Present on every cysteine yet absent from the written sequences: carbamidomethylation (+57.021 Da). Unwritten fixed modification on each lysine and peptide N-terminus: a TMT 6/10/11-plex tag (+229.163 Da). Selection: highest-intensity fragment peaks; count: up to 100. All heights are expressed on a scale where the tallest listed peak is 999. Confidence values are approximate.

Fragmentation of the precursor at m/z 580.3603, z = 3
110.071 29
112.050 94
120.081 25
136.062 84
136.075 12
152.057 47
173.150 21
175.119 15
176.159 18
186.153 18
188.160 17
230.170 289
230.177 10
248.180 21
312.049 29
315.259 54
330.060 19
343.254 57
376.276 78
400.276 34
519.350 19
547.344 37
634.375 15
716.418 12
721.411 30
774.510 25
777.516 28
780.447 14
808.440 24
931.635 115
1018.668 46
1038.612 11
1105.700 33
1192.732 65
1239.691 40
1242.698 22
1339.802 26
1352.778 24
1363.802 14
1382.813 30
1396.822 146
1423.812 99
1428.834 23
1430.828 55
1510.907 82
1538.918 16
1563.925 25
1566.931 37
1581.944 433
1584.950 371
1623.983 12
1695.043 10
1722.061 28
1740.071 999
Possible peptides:
1) LGFSSSPTKK 0.99
Chemical formula: C71[13C]12H138N15[15N]3O21
Calculated monoisotopic mass: 1738.0598 Da
Cleavages seen: 7 of 9
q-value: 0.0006
From protein: Protein AHNAK2 (AHNAK2, Q8IVF2)
Residues: 5702-5711
Protein's organism: Homo sapiens
Observed mass: 1738.059 Da
Explained peaks: 230.170 = whole tag; 1396.822 = y9; 931.635 = y4; 376.276 = y1; 1192.732 = y7; 343.254 = b1; 315.259 = a1; 1018.668 = y5; 547.344 = b3; 400.276 = b2; 1105.700 = y6; 721.411 = b5; 1339.802 = y8; 120.081 = F immonium; 808.440 = b6; 519.350 = a3; 634.375 = b4; 1363.802 = b9; 780.447 = a6

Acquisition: The sample originates from Homo sapiens. Sample conditions: material: esophageal biopsy; multiplexed: Barrett's esophagus, paired adjacent normal and non-Barrett's control biopsies. The enzyme used for digestion was trypsin. Mass spectrometer used: Q Exactive HF-X. Peaks come from MaxQuant's processed lists, in which most multiply charged fragments are given as 1+.